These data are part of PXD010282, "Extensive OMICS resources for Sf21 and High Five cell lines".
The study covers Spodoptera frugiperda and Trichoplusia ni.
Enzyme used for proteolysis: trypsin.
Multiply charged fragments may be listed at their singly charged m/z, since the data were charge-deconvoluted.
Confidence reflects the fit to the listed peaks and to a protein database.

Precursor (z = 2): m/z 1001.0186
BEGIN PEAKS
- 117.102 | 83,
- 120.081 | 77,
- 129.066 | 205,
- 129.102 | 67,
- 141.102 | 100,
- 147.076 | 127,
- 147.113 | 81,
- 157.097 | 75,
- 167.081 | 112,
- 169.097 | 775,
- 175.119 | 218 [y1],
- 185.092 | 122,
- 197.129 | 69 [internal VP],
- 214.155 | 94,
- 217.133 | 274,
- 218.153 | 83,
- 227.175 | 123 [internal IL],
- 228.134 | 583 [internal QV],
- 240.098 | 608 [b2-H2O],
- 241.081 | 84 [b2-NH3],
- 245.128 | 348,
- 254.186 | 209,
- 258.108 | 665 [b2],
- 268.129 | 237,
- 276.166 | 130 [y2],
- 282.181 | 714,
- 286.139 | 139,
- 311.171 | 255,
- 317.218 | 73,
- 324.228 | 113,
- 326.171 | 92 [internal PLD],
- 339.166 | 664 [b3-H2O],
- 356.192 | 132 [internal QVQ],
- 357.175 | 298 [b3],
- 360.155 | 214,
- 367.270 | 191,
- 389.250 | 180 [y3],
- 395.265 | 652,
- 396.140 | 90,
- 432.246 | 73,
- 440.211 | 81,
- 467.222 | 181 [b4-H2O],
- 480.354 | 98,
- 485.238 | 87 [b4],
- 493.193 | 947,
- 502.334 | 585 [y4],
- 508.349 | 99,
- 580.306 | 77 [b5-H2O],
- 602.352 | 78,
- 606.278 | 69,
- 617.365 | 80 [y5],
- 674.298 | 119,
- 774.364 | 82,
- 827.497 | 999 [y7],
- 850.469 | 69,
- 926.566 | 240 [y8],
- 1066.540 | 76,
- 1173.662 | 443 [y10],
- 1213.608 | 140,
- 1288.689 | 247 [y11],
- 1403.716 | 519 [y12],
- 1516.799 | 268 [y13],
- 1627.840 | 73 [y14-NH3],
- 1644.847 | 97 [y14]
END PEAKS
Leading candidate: EQVQIDDGW(kyn)VPLDILTR
Estimated confidence: 0.90
Monoisotopic mass: 2000.0215 Da | Intensity explained: 51% | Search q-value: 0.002 | Protein: La protein homolog (LOC118273541, A0A2H1VAV5) | Species: Spodoptera frugiperda | Precursor neutral mass: 2000.023 Da